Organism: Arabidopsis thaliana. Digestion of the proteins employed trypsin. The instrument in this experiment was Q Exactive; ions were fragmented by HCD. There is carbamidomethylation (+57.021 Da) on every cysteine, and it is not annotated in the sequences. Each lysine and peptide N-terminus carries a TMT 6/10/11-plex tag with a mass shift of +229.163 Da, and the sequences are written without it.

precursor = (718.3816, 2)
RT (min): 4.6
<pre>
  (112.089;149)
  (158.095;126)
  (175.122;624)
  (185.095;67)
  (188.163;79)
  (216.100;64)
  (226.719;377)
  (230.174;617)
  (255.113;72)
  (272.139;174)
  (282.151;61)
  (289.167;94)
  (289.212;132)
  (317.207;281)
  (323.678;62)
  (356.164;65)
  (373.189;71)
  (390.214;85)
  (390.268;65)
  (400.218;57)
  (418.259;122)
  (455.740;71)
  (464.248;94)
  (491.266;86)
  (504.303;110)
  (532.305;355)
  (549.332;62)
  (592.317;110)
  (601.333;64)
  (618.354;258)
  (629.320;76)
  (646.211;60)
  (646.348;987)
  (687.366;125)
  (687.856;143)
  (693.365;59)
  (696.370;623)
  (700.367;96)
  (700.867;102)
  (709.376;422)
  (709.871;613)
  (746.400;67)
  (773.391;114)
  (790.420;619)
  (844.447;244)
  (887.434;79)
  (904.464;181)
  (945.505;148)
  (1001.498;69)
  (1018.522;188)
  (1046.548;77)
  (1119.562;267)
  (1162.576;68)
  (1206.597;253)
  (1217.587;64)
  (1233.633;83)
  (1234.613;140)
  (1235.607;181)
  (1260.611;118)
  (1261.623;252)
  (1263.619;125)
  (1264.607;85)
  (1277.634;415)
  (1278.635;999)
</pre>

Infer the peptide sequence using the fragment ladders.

A precursor at m/z 718.3816 with charge 2+ means a neutral mass of 1434.749 Da.

In the y series, reading runs from the C-terminus and begins at water plus a proton (19.018):
y1 175.122: +156.104 = R
y2 289.167: +114.045 = N
y3 390.214: +101.047 = T
y4 491.266: +101.052 = T
y5 592.317: +101.051 = T
y6 693.365: +101.048 = T
y7 790.420: +97.055 = P
y8 904.464: +114.044 = N
y9 1018.522: +114.058 = N
y10 1119.562: +101.040 = T
Delta (MH+ - last y): 316.19 = S with the terminal +229.16

b ladder, read from the N-terminal end, beginning with a proton (1.007):
b1 317.207: +316.200 = S with the terminal +229.16
b2 418.259: +101.052 = T
b3 532.305: +114.046 = N
b4 646.348: +114.043 = N
b6 844.447: +198.099 = possibly P + T (order not shown)
b7 945.505: +101.058 = T
b8 1046.548: +101.043 = T
From the end of the b ladder to the whole peptide (MH+, less water): 371.20 = an unread stretch

Assigned peptide STNNPTTTTNR, theoretical mass 1434.727 Da.

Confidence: confident, 99%
Peak assignments:
646.348 → b4
175.122 → y1
790.420 → y7
230.174 → cleaved tag
709.871 → precursor-NH3++
709.376 → precursor-H2O++
532.305 → b3
317.207 → b1
1119.562 → y10
618.354 → a4
844.447 → b6
1018.522 → y9
904.464 → y8
272.139 → y2-NH3
112.089 → Imm-R-NH3
945.505 → b7
289.212 → a1
158.095 → y1-NH3
418.259 → b2
773.391 → y7-NH3
592.317 → y5
504.303 → a3
289.167 → y2
491.266 → y4
390.214 → y3
887.434 → y8-NH3
1046.548 → b8
629.320 → b4-NH3
373.189 → y3-NH3
1001.498 → y9-NH3
390.268 → a2
216.100 → int TN
693.365 → y6